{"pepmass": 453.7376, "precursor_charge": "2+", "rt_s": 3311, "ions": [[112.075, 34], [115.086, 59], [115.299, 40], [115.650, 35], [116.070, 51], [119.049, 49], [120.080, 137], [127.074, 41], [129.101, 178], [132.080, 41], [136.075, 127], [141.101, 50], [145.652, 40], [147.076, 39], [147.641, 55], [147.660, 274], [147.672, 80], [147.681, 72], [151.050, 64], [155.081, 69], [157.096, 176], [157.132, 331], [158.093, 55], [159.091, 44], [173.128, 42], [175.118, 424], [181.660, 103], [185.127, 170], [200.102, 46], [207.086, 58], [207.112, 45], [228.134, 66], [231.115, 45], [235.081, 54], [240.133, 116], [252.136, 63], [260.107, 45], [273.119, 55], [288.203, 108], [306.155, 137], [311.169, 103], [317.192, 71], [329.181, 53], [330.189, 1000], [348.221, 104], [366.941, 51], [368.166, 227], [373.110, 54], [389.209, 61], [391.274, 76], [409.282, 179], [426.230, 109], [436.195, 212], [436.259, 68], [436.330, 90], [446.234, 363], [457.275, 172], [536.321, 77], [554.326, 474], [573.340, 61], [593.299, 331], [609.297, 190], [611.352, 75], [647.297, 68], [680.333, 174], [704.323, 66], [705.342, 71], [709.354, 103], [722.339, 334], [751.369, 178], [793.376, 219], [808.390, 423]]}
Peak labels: 175.12 = y1 +R, 389.21 = y3 +VD, 446.23 = y4 +G, 593.30 = y5 +F, 722.34 = y6 +E, 793.38 = y7 +A, 185.13 = b2 +LA, 158.09 = y1-NH3, 273.12 = y2-NH3, 704.32 = y6-H2O, 157.13 = a2, 120.08 = immonium F
Call: LAEFGVDR [99%]
Mods: none
Chemical formula: C40H63N11O13
Mass error: -0.0 ppm
Bonds covered: 6 of 7
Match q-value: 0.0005
Protein match: Possible oxidoreductase FadB5 (fadB5, O07721)
Measured neutral mass: 905.461 Da
Order not shown by the fragments: V6-D7
Probable second peptide in the scan: VGAAYEAAR, charge 2, m/z 454.24; its peaks: 157.10 = b2, 228.13 = b3, 317.19 = y3, 609.30 = y5, 680.33 = y6, 751.37 = y7, 808.39 = y8

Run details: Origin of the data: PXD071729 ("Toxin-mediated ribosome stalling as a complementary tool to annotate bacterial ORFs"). The specimen is from Mycobacterium tuberculosis H37Rv. The digesting enzyme was trypsin. Data acquired on Orbitrap Eclipse.